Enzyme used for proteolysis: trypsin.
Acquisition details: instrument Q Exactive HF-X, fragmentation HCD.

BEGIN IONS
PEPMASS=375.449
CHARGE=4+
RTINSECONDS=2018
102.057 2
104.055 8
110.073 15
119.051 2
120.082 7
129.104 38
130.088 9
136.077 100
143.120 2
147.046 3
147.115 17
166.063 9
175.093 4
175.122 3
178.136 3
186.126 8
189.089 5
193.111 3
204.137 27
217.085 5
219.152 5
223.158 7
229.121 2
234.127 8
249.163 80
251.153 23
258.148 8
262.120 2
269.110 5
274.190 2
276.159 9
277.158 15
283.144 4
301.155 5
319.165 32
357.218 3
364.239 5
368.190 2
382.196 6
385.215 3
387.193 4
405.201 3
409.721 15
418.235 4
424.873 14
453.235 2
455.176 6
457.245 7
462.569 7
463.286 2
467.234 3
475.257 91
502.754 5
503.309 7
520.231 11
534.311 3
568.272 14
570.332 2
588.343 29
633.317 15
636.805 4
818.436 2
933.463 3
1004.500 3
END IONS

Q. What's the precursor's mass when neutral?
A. In daltons, 1497.767, from (m/z − 1.00728) × 4.

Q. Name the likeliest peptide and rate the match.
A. ILHMADGKIDEEK (confidence 0.99)

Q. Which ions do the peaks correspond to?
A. 102.057 [E immonium], 104.055 [M immonium], 110.073 [H immonium], 129.104 [y1-H2O], 130.088 [y1-NH3], 147.115 [y1], 258.148 [y2-H2O], 276.159 [y2], 301.155 [internal-DGK], 357.218 [internal-KID], 364.239 [b3], 382.196 [internal-LHM], 387.193 [y3-H2O], 405.201 [y3], 409.721 [y7^2+], 424.873 [y11^3+], 453.235 [internal-LHMA], 455.176 [internal-HMAD], 462.569 [y12^3+], 467.234 [y8^2+], 502.754 [y9^2+], 520.231 [y4], 568.272 [y10^2+], 633.317 [y5], 636.805 [y11^2+], 818.436 [y7], 933.463 [y8], 1004.500 [y9]

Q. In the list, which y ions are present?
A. y1, y2, y3, y4, y5, y7, y8, y9, y10, y11 and y12.

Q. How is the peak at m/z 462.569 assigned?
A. m/z 462.569 is identified as y12^3+, representing the last 12 residues (LHMADGKIDEEK), charge 3+.

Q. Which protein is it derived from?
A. ATP-binding cassette domain-containing protein (KII88_01770, A0AB35FXN7, Leuconostoc gelidum), residues 212 to 224; number of other genes with the same peptide: 1.

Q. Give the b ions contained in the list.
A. b3.